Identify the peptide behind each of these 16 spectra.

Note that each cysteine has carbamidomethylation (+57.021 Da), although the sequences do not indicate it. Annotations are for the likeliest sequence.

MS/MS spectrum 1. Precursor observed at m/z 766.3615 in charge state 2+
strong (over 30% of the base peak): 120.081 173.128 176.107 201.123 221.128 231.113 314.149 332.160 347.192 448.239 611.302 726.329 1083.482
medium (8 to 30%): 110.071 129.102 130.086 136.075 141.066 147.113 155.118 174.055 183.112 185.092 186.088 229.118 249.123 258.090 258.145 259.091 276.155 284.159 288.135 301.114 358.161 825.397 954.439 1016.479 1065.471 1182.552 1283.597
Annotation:
147.11,y1
276.16,y2
347.19,y3
448.24,y4
611.30,y5
726.33,y6
825.40,y7
954.44,y8
1083.48,y9
1182.55,y10
1283.60,y11
249.12,b2
129.10,y1-H2O
130.09,y1-NH3
258.15,y2-H2O
1065.47,y9-H2O
231.11,b2-H2O
332.16,b3-H2O
221.13,a2
173.13,TV-CO internal
183.11,TV-H2O internal
201.12,TV internal
229.12,VE internal
259.09,EE internal
358.16,VEE internal
120.08,imm F
136.08,imm Y
ID: FTTVEEVDYTAEK [0.99]

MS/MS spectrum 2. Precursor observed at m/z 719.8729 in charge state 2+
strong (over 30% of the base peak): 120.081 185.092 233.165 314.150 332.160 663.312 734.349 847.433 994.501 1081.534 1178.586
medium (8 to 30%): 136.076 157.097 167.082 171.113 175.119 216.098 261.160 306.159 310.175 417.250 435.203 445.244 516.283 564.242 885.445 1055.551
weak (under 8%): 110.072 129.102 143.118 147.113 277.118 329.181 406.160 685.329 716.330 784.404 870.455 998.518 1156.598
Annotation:
175.12,y1
306.16,y2
435.20,y3
564.24,y4
663.31,y5
734.35,y6
847.43,y7
994.50,y8
1081.53,y9
1178.59,y10
261.16,b2
445.24,b4
233.17,a2
417.25,a4
143.12,AV-CO internal
157.10,PS-CO internal
167.08,PS-H2O internal
171.11,AV internal
185.09,PS internal
314.15,PSF-H2O internal
332.16,PSF internal
516.28,PSFLA internal
120.08,imm F
ID: FLPSFLAVEEMR [0.99]

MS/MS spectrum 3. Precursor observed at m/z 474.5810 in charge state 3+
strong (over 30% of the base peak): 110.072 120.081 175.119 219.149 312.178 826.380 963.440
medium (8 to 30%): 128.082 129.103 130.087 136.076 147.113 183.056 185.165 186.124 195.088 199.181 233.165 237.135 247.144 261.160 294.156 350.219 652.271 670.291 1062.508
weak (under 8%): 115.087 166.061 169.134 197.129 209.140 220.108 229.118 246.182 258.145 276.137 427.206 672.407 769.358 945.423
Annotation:
175.12,y1
312.18,y2
427.21,y3
670.29,y5
769.36,y6
826.38,y7
963.44,y8
1062.51,y9
247.14,b2
945.42,y8-H2O
219.15,a2
195.09,HG internal
209.14,VH-CO internal
233.17,FI-CO internal
237.14,VH internal
261.16,FI internal
294.16,VHG internal
350.22,IVH internal
110.07,imm H
120.08,imm F
ID: VFIVHGVQDDHR [0.99]

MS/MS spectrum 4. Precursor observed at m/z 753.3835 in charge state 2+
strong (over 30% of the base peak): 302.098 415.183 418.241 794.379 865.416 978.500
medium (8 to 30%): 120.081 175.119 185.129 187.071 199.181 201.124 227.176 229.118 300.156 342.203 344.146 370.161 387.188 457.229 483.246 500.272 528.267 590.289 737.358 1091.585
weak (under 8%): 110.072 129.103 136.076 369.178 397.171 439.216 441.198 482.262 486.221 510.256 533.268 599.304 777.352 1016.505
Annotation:
175.12,y1
418.24,y4
533.27,y5
590.29,y6
737.36,y7
794.38,y8
865.42,y9
978.50,y10
1091.59,y11
187.07,b2
302.10,b3
415.18,b4
528.27,b5
777.35,y8-NH3
397.17,b4-H2O
510.26,b5-H2O
387.19,a4
500.27,a5
185.13,LA internal
199.18,LL-CO internal
201.12,DL-CO internal
227.18,LL internal
229.12,DL internal
342.20,DLL internal
344.15,DDL internal
457.23,DDLL internal
120.08,imm F
ID: ADDLLLAGFGDGSVR [0.99]

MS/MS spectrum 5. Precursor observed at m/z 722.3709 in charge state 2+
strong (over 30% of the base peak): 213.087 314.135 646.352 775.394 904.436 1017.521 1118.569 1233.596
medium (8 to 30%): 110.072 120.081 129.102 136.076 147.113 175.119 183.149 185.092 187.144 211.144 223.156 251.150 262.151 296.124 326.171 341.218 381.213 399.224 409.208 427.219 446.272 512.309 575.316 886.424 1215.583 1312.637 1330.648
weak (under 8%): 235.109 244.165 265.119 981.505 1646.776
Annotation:
175.12,y1
262.15,y2
446.27,y4
575.32,y5
646.35,y6
775.39,y7
904.44,y8
1017.52,y9
1118.57,y10
1233.60,y11
1330.65,y12
211.14,b2
326.17,b3
427.22,b4
886.42,y8-H2O
1215.58,y11-H2O
1312.64,y12-H2O
409.21,b4-H2O
183.15,a2
399.22,a4
185.09,PD-CO internal
213.09,PD internal
296.12,PDT-H2O internal
314.14,PDT internal
ID: LPDTIEEAEALSR [0.99]

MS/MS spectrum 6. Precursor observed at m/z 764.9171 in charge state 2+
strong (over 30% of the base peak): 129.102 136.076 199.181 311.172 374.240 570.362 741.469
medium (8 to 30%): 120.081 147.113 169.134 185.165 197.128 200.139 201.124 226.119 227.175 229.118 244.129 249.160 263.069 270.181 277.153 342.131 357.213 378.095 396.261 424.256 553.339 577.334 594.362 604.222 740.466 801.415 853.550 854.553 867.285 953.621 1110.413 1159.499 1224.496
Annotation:
147.11,y1
801.42,y6
227.18,b2
129.10,y1-H2O
199.18,a2
ID: IISVDLSPEWLEK [0.90]

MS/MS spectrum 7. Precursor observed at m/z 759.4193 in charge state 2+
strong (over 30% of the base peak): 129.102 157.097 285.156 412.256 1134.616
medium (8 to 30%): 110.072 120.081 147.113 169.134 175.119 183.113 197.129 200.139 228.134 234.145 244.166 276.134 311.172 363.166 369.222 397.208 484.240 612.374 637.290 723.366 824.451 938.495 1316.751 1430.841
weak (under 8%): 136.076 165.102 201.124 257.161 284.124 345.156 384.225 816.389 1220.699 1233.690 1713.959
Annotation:
147.11,y1
244.17,y2
412.26,y4
612.37,y6
824.45,y8
938.50,y9
1134.62,y11
1233.69,y12
157.10,b2
285.16,b3
384.23,b4
129.10,a2
257.16,a3
169.13,VP-CO internal
183.11,SL-H2O internal
197.13,VP internal
200.14,VQ-CO internal
201.12,SL internal
228.13,VQ internal
311.17,PVN internal
ID: GVQVPVNPDSLPAPK [0.99]

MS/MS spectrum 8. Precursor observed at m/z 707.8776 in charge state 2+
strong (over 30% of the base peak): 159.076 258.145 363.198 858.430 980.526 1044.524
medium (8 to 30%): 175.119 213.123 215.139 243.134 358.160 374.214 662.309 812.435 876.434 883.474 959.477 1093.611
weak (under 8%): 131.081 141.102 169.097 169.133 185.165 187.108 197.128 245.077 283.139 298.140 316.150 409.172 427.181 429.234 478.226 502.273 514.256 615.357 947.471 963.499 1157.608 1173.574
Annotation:
175.12,y1
374.21,y3
502.27,y4
615.36,y5
876.43,y7
947.47,y8
1044.52,y9
1157.61,y10
159.08,b2
258.15,b3
812.44,y7-CH4SO
883.47,y8-CH4SO
980.53,y9-CH4SO
514.26,y9-NH3(2+)
1093.61,y10-CH4SO
131.08,a2
283.14,PAN internal
ID: SAVLPANM(ox)LQAQR [0.99]

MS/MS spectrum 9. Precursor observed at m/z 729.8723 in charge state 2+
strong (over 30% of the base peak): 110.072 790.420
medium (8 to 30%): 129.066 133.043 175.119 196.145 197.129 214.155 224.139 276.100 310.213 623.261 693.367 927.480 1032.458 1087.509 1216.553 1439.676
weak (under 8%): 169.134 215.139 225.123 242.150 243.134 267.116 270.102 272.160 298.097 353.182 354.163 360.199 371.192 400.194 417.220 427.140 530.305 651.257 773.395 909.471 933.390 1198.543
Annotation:
175.12,y1
360.20,y3
933.39,y8
1032.46,y9
215.14,b2
197.13,b2-H2O
310.21,b3-H2O
ID: LTLVVVEDDDQGR [0.90]

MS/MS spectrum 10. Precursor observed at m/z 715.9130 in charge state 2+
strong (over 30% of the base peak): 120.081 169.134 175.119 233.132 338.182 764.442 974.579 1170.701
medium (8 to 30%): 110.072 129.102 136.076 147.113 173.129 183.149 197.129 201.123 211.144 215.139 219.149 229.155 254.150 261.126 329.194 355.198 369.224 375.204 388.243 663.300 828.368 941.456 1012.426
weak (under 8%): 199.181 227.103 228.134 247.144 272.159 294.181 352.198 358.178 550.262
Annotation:
175.12,y1
369.22,y3
974.58,y9
1170.70,y11
261.13,b2
358.18,b3
764.44,b7
352.20,y3-NH3
197.13,b2-CH4SO
294.18,b3-CH4SO
233.13,a2
183.15,LP-CO internal
211.14,LP internal
228.13,NL internal
ID: M(ox)LPVPLPANLPPR [0.99]

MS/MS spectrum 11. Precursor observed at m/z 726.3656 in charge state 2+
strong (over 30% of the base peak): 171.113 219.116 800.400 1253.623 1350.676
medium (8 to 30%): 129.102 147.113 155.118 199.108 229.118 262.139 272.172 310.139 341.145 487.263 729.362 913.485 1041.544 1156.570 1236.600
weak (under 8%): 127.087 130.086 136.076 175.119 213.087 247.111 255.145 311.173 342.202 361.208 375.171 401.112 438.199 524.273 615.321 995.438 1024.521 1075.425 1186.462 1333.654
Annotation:
175.12,y1
272.17,y2
487.26,y4
615.32,y5
729.36,y6
800.40,y7
913.49,y8
1041.54,y9
1156.57,y10
1253.62,y11
1350.68,y12
199.11,b2
255.15,y2-NH3
1024.52,y9-NH3
1236.60,y11-NH3
1333.65,y12-NH3
171.11,a2
213.09,PD internal
310.14,PPD internal
341.15,PDQ internal
438.20,PPDQ internal
ID: TPPDQLANQSQPR [0.99]

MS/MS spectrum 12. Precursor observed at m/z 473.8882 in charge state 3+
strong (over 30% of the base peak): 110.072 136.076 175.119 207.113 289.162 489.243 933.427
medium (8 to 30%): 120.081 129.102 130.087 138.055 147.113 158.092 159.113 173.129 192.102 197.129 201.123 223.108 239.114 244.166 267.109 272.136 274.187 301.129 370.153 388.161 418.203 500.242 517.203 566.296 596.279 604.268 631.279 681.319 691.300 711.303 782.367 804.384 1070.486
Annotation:
175.12,y1
289.16,y2
418.20,y3
489.24,y4
604.27,y5
691.30,y6
804.38,y7
933.43,y8
1070.49,y9
158.09,y1-NH3
272.14,y2-NH3
159.11,a2
173.13,IS-CO internal
201.12,IS internal
239.11,HE-CO internal
267.11,HE internal
301.13,YH internal
370.15,SYH-H2O internal
388.16,SYH internal
517.20,SYHE internal
110.07,imm H
136.08,imm Y
ID: VSYHEISDAENR [0.99]

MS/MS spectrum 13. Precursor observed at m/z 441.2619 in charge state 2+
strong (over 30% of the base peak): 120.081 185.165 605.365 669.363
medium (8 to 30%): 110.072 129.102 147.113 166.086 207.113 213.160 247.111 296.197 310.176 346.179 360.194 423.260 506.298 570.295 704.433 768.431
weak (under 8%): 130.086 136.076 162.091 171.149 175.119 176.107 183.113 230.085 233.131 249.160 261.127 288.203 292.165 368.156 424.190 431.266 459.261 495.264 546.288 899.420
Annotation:
147.11,y1
310.18,y2
423.26,y3
570.30,y4
669.36,y5
768.43,y6
213.16,b2
459.26,b4
129.10,y1-H2O
130.09,y1-NH3
292.17,y2-H2O
506.30,y4-CH4SO
605.37,y5-CH4SO
704.43,y6-CH4SO
185.17,a2
431.27,a4
233.13,M(ox)L-CO internal
247.11,VM(ox) internal
261.13,M(ox)L internal
346.18,VVM(ox) internal
360.19,VM(ox)L internal
424.19,M(ox)LY internal
136.08,imm Y
ID: LVVM(ox)LYK [0.99]

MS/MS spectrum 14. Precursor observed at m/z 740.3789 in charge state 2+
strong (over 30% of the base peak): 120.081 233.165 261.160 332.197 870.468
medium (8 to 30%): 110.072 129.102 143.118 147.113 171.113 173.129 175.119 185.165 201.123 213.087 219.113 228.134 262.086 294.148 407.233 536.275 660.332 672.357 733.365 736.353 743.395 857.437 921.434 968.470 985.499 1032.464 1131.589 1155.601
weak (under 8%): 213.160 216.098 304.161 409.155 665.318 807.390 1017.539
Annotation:
147.11,y1
294.15,y2
407.23,y3
536.28,y4
665.32,y5
736.35,y6
807.39,y7
921.43,y8
261.16,b2
332.20,b3
129.10,y1-H2O
672.36,y6-CH4SO
743.40,y7-CH4SO
857.44,y8-CH4SO
985.50,y9-CH4SO
1032.46,y9-NH3
1155.60,y11-CH4SO
233.17,a2
143.12,AV-CO internal
171.11,AV internal
219.11,FA internal
228.13,VQ internal
120.08,imm F
ID: LFAVQNAAEELM(ox)K [0.99]

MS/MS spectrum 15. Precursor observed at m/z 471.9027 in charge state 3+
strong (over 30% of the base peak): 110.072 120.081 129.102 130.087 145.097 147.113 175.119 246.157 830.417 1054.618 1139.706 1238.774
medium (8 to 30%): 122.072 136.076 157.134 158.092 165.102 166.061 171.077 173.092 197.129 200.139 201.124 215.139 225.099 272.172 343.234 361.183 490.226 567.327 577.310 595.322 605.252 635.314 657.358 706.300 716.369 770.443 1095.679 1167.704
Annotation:
175.12,y1
246.16,y2
361.18,y3
490.23,y4
605.25,y5
706.30,y6
595.32,b6
158.09,y1-NH3
577.31,b6-H2O
129.10,a2
567.33,a6
110.07,imm H
ID: GVSHTILTDEDAR [0.99]

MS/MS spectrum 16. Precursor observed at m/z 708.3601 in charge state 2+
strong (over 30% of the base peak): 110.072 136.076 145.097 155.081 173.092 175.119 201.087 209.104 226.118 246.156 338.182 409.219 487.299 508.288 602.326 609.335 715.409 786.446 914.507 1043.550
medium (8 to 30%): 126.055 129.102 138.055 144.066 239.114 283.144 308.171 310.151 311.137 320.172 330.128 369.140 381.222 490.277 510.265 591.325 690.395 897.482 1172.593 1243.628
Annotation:
175.12,y1
246.16,y2
487.30,y4
602.33,y5
715.41,y6
786.45,y7
914.51,y8
1043.55,y9
1172.59,y10
1243.63,y11
173.09,b2
897.48,y8-NH3
155.08,b2-H2O
226.12,b3-H2O
145.10,a2
201.09,AE internal
330.13,AEE internal
ID: ATAEEQALDQIAR [0.99]

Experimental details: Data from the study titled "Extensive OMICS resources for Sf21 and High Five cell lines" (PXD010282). Species in the dataset: Spodoptera frugiperda and Trichoplusia ni. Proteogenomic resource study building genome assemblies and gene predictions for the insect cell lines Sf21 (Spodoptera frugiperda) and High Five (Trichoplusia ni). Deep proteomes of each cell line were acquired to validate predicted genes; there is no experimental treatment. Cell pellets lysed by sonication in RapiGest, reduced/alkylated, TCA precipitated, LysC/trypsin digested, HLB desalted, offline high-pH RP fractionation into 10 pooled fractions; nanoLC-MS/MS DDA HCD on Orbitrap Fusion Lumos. The sample was digested using trypsin. Charge deconvolution was applied to those fragments whose charge was readable.